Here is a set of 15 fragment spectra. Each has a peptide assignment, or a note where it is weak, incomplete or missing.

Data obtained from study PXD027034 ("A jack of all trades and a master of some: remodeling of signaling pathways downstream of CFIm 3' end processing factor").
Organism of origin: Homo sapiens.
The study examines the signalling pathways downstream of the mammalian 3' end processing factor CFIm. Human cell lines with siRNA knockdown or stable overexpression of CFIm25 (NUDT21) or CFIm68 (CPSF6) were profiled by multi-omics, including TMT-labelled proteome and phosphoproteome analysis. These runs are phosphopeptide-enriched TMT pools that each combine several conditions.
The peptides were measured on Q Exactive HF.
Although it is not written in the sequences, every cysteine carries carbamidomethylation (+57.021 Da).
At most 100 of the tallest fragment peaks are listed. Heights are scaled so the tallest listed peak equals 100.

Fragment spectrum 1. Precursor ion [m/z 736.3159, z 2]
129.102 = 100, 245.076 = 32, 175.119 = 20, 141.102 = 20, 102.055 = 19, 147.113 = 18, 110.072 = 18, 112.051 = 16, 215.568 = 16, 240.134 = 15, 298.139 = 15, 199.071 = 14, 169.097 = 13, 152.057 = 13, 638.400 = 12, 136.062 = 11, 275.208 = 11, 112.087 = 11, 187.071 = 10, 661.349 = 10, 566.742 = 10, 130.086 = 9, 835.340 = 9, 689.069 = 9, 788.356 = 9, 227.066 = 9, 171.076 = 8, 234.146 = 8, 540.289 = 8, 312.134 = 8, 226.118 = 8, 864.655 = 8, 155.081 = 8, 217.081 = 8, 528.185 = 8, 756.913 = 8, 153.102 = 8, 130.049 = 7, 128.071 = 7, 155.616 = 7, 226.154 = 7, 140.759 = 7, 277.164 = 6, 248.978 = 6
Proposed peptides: unknown

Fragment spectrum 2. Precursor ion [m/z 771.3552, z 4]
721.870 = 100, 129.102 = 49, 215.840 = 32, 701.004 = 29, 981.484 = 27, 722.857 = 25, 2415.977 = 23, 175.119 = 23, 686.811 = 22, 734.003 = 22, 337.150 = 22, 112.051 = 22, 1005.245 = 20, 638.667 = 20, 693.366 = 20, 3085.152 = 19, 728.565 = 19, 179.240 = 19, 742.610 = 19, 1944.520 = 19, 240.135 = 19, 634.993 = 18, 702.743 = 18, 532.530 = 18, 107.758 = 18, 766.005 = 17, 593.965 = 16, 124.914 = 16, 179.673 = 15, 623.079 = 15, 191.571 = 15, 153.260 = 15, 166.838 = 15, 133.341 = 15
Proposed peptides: not identified

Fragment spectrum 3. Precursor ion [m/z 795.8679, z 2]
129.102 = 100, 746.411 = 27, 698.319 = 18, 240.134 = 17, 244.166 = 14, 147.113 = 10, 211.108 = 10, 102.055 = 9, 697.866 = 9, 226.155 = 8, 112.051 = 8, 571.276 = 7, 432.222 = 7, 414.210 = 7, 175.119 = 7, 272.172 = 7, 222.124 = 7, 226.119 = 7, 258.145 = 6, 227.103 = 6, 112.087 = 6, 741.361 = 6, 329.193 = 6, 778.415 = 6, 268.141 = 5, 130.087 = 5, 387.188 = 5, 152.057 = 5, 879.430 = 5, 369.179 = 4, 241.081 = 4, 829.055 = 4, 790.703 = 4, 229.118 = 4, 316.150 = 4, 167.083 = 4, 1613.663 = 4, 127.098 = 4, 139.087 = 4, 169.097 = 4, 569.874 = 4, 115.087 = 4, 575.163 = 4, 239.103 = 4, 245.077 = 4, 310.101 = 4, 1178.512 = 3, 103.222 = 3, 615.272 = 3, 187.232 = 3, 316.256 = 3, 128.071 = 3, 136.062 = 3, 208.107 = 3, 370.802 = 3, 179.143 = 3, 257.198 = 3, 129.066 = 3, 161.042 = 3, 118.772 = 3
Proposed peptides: unknown

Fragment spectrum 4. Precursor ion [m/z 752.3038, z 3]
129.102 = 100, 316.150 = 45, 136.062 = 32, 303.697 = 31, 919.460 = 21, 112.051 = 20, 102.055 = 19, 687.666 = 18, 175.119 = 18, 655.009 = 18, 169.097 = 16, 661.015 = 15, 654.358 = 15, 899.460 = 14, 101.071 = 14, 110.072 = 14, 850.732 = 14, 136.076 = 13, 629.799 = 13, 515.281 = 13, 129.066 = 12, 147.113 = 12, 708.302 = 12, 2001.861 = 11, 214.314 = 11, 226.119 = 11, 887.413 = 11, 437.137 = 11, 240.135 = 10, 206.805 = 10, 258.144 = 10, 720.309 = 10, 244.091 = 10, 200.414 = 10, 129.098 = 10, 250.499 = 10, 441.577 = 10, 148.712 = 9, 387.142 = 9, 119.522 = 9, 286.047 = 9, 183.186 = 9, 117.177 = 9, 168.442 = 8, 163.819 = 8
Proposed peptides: unknown

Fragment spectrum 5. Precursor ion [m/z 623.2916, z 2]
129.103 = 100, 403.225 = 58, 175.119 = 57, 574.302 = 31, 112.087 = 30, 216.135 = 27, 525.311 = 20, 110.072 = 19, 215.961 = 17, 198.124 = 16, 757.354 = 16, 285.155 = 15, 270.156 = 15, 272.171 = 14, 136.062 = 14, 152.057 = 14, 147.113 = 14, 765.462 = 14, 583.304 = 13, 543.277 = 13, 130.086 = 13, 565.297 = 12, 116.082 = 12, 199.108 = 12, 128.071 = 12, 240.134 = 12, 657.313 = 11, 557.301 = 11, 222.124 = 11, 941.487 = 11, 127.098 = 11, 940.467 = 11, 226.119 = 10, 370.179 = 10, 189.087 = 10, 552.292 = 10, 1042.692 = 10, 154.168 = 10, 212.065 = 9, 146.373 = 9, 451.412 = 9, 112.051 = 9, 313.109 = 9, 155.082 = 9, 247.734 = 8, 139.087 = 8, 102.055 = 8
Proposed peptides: unknown

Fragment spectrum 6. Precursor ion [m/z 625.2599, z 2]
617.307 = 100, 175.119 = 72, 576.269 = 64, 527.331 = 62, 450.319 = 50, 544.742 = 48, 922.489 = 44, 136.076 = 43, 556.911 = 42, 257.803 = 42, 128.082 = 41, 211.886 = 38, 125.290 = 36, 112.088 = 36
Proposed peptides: no reliable match

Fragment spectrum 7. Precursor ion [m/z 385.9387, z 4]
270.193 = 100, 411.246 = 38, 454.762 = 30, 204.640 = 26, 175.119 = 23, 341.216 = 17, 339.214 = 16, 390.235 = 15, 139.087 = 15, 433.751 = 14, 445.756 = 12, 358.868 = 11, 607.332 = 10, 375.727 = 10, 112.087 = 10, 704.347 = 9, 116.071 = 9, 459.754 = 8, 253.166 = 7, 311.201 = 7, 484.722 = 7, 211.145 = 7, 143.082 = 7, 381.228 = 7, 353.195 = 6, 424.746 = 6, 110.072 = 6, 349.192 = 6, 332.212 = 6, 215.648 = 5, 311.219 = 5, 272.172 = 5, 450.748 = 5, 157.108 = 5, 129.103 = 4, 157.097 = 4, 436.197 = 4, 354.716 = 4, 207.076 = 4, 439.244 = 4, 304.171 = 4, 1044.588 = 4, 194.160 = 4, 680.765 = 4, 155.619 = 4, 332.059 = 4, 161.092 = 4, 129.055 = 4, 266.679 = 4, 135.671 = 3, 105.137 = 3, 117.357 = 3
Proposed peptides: not identified

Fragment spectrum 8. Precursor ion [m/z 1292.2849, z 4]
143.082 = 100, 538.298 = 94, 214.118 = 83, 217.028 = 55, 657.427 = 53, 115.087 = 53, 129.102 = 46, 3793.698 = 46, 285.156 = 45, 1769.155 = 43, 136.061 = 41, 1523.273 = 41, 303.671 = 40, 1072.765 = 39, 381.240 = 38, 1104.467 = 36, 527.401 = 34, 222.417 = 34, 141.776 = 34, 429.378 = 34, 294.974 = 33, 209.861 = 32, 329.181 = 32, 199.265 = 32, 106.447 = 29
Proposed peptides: none found

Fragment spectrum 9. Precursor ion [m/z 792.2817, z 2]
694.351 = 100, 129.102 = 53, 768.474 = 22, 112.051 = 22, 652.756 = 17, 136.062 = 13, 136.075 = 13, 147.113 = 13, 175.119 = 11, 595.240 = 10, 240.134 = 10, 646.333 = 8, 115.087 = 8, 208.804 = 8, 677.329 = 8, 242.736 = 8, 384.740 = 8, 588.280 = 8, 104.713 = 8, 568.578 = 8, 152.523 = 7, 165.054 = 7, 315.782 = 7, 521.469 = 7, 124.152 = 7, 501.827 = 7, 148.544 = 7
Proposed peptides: no peptide assigned

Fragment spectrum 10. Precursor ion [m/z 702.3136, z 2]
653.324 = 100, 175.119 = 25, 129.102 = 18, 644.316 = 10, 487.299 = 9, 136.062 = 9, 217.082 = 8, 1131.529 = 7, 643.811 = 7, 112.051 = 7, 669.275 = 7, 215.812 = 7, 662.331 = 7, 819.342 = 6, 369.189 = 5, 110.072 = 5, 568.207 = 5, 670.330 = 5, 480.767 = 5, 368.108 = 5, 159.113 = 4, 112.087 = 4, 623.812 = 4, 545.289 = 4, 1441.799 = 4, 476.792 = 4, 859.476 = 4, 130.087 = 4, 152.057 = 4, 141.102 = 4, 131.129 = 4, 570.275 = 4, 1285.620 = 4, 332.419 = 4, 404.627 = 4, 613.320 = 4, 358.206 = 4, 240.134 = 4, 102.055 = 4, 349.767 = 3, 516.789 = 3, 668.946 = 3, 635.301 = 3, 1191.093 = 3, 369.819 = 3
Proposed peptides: no reliable match

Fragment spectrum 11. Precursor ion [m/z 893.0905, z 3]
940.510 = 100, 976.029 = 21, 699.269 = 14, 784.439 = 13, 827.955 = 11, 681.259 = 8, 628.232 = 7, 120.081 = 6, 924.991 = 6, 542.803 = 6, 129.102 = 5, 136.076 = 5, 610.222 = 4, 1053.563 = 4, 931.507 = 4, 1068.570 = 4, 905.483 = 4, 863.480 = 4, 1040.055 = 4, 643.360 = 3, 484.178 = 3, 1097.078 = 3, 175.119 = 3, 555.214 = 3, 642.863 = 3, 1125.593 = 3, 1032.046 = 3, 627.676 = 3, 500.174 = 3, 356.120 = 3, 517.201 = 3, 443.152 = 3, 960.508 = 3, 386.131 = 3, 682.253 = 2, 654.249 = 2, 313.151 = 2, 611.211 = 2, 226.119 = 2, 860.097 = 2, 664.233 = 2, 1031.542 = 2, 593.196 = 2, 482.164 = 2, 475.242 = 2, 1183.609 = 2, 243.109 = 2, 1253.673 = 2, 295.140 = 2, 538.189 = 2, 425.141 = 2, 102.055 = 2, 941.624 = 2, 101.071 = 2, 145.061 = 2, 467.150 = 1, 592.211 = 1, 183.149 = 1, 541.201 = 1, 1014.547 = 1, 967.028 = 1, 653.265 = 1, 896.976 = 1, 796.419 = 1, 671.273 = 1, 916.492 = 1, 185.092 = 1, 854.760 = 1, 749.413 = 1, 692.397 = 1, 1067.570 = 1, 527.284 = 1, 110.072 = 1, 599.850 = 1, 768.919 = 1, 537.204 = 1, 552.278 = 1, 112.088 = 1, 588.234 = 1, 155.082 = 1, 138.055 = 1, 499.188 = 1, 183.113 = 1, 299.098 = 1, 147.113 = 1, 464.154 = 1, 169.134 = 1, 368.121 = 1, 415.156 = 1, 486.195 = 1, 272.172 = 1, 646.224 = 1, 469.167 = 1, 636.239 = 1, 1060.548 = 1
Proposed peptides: unknown

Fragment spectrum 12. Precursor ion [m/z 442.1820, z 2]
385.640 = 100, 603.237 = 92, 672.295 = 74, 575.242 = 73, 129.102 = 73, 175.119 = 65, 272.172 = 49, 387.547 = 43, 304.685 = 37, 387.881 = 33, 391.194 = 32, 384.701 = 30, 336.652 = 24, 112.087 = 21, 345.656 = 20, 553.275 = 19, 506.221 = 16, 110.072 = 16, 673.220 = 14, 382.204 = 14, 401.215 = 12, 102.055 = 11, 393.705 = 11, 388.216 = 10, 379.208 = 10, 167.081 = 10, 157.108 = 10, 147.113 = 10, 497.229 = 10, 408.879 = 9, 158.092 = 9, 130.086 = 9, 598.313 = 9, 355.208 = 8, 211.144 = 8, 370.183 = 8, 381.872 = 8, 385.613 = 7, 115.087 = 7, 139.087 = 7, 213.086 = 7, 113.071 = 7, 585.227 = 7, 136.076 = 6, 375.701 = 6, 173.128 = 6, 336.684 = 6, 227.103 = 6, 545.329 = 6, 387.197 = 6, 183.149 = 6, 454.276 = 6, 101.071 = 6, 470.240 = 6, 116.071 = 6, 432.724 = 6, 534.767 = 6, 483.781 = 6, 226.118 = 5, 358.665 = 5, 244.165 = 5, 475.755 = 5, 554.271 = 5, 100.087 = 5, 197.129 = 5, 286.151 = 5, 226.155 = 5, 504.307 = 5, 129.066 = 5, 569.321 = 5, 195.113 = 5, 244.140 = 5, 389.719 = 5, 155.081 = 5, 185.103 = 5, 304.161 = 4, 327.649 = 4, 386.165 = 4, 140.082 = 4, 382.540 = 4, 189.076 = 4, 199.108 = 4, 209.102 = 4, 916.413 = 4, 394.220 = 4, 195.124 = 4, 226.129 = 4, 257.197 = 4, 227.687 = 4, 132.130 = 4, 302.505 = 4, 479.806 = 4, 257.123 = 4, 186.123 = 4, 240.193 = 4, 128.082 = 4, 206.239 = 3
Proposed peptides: {"LSS(ph)DEPR": 0.50, "LS(ph)SDEPR": 0.40, "LPS(ph)DSER": 0.05}
Interpreted peaks (best match): 102.055 imm E | 112.087 imm R-17 | 157.108 y1-18 | 158.092 y1-17 | 173.128 a2 | 175.119 y1 | 272.172 y2 | 336.652 y6-98^2+ | 385.640 y6^2+ | 401.215 y3 | 672.295 y6-98

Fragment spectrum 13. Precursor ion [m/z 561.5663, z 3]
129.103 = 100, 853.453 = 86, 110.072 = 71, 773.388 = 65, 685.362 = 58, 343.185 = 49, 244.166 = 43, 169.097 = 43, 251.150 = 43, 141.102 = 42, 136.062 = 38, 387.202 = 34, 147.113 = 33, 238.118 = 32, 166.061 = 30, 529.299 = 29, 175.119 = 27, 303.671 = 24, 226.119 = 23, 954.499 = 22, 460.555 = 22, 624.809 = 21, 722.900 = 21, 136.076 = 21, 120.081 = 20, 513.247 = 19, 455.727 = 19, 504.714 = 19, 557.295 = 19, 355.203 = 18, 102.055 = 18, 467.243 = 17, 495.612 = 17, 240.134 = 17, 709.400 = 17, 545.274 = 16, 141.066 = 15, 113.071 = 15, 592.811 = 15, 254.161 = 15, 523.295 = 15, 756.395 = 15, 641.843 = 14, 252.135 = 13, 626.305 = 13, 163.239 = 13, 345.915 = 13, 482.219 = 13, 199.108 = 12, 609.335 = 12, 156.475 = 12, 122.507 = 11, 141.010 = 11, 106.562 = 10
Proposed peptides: unknown

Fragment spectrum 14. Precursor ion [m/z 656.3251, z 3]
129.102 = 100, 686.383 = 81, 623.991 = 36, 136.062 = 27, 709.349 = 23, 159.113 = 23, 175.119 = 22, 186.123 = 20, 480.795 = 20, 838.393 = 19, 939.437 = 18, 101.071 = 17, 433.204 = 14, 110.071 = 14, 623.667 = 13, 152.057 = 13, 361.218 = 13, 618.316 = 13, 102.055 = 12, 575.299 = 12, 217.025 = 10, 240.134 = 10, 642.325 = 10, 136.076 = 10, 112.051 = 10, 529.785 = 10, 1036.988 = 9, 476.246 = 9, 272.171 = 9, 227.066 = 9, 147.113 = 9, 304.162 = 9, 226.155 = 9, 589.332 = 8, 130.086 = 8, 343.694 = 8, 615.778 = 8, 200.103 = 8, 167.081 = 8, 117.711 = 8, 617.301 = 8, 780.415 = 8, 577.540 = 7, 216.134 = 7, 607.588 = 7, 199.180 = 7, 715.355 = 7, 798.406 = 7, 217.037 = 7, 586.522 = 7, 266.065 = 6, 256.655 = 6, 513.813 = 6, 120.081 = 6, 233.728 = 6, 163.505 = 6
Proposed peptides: not identified

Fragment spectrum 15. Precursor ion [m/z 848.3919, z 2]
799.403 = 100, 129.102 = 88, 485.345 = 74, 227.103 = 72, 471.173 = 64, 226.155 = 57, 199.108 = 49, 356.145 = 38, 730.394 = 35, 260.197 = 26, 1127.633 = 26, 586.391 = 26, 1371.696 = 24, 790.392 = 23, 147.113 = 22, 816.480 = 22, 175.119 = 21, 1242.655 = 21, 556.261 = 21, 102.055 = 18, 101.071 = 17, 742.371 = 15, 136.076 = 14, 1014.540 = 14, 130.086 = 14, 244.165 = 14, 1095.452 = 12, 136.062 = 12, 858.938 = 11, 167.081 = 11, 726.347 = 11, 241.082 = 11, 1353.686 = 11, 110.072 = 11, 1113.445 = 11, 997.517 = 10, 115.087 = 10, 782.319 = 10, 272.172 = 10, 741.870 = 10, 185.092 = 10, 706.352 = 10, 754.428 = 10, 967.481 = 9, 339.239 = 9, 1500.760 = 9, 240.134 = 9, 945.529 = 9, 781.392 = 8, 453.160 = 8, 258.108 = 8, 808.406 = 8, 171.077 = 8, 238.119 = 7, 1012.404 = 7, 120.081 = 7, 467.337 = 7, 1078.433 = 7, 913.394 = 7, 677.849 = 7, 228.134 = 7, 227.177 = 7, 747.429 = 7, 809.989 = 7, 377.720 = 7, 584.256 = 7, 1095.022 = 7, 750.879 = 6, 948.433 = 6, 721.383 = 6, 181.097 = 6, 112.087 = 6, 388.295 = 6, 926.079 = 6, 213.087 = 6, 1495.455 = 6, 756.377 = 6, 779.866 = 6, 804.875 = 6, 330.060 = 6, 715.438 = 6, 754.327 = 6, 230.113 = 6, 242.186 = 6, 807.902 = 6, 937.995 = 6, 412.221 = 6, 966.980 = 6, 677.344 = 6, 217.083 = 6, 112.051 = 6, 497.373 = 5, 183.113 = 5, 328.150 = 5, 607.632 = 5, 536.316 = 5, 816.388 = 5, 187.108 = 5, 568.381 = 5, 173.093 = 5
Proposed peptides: no peptide assigned